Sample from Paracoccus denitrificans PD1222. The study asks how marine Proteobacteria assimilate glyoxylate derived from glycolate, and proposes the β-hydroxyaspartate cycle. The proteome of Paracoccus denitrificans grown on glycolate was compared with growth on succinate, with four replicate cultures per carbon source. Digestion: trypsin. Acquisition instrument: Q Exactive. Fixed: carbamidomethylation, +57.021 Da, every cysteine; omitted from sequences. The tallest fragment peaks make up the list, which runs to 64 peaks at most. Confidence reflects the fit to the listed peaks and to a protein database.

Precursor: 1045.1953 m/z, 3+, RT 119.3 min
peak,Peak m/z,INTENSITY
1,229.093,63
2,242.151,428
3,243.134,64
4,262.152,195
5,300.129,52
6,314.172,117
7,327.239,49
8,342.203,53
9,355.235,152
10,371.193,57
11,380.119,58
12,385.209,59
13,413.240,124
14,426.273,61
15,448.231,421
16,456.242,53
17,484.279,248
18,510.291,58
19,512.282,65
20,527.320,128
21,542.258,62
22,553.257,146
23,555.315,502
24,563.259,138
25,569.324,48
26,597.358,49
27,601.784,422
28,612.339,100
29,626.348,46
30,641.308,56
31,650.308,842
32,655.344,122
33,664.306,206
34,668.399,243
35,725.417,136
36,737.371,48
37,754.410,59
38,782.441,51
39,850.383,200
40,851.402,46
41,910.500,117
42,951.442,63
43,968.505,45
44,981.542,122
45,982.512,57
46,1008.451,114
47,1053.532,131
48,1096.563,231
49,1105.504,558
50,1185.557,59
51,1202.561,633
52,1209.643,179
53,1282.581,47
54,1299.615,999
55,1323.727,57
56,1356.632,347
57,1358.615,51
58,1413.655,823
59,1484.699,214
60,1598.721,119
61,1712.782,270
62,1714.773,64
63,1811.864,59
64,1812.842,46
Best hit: AAVLEALGGQADILVNNAGGPPPGTWTDWSR - 0.99
Calculated monoisotopic mass: 3132.5629 Da
Explained intensity: 87%
Cleavages seen: 27 of 30
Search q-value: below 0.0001
From protein: Short-chain dehydrogenase/reductase SDR (Pden_2349, A1B4J5)
Position in protein: 73-103
Taxon: Paracoccus denitrificans
Residues the ladder does not order: A1-V3, S30-R31
Ion assignments: int NN 229.093; b3 242.151; int LE 243.134; y2 262.152; int NNA 300.129; int LEA 314.172; a4 327.239; int VLE 342.203; b4 355.235; int EALG 371.193; int AVLE 413.240; y3 448.231; b5 484.279; a6 527.320; y9(2+) 553.257; b6 555.315; y4 563.259; y10(2+) 601.784; y11-18(2+) 641.308; y11(2+) 650.308; y5 664.306; b7 668.399; b8 725.417; b9 782.441; y6 850.383; b10 910.500; y7 951.442; b11 981.542; y8 1008.451; b12 1096.563; y9 1105.504; y10 1202.561; b13 1209.643; y11-17 1282.581; y11 1299.615; y12 1356.632; y13 1413.655; y14 1484.699; y15 1598.721; y16 1712.782; y17 1811.864